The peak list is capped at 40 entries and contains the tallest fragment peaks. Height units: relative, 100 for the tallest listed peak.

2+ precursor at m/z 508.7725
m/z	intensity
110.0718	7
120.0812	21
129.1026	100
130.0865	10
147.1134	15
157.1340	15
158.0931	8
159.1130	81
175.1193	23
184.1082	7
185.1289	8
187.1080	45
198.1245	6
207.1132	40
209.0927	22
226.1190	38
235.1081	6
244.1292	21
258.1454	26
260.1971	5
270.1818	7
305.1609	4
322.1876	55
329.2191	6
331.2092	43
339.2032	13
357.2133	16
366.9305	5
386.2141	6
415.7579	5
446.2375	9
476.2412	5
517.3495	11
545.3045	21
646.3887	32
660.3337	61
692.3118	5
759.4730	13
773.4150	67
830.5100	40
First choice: DKLDVN[+0.9840]GVR
Assignment confidence: 99%
Formula: C42H73N13O16 | Theoretical neutral mass: 1015.5298 Da | Cleavages seen: 6 of 8 | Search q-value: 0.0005 | Protein: GTP cyclohydrolase 1 type 2 homolog (yqfO, P54472) | Position in protein: 266-274 | Organism: Bacillus subtilis | Precursor neutral mass: 1015.530 Da
Annotated peaks: y1-NH3 158.09; y1 175.12; b2-H2O 226.12; b2 244.13; a3 329.22; y3 331.21; b3-H2O 339.20; b3 357.21; y4 446.24; y5 545.30; y6 660.33; y7 773.42

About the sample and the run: The biological material was derived from Bacillus subtilis subsp. subtilis str. 168. Experimental condition: strain: 168. Digested with trypsin. Instrument of acquisition: Q Exactive.